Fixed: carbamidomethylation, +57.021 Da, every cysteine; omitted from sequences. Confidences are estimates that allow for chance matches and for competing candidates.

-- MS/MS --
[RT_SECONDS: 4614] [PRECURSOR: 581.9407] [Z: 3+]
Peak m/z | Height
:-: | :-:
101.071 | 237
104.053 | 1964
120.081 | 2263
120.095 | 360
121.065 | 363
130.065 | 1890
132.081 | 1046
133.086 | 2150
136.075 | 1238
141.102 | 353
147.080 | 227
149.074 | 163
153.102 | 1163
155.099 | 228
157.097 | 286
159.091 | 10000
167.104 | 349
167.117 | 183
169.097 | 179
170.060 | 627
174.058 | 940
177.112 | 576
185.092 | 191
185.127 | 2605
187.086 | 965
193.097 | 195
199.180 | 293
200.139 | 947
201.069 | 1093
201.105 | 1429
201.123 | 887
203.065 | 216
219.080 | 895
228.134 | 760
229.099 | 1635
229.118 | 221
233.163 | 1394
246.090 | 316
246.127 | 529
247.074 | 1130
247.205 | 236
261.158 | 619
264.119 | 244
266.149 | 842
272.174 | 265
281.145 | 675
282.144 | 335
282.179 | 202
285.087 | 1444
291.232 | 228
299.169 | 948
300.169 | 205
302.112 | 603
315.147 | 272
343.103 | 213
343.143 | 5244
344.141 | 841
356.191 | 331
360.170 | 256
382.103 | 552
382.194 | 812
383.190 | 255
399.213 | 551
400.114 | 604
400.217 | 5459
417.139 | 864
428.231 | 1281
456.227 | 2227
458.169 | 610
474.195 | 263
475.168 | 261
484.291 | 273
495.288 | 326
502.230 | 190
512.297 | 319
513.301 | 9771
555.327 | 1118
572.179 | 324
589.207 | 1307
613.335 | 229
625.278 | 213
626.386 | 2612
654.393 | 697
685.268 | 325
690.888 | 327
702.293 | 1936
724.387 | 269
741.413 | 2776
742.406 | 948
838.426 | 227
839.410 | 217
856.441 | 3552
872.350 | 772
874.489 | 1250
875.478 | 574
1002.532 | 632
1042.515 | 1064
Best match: MDPMNIWDDIITNR(+10.01) (confidence 99%)
Mods: a heavy SILAC label on R14 | Calculated mass: 1742.7995 Da | Precursor error: +0.4 ppm | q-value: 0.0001 | From protein: DNA-dependent protein kinase catalytic subunit (PRKDC, P78527) | Taxon: Homo sapiens | Measured neutral mass: 1742.800 Da
Annotated peaks: 185.13 = y1, 299.17 = y2, 400.22 = y3, 513.30 = y4, 626.39 = y5, 741.41 = y6, 856.44 = y7, 1042.52 = y8, 247.07 = b2, 475.17 = b4, 589.21 = b5, 702.29 = b6, 167.12 = y1-18, 282.14 = y2-17, 383.19 = y3-17, 495.29 = y4-18, 724.39 = y6-17, 838.43 = y7-18, 839.41 = y7-17, 572.18 = b5-17, 685.27 = b6-17, 219.08 = a2, 200.14 = int(NI-28), 201.11 = int(PM-28), 201.12 = int(DI-28), 228.13 = int(NI), 229.10 = int(PM), 229.12 = int(DI), 246.09 = int(MN), 272.17 = int(IW-28), 300.17 = int(IW), 302.11 = int(WD), 343.14 = int(PMN), 417.14 = int(WDD), 456.23 = int(PMNI), 458.17 = int(DPMN), 104.05 = imm. M, 159.09 = imm. W

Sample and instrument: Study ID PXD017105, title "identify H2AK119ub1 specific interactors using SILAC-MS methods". The sample analysed here came from Homo sapiens. Recorded for this sample: strain: HEK293T; material: nuclear extract pull-down; extract: mononucleosome pull-down, in-gel digest; bait: H2AK119ub1 mononucleosome and unmodified H2A mononucleosome mixed. Peptides were generated by digestion with trypsin. MS2 spectra: HCD, acquired on Q Exactive.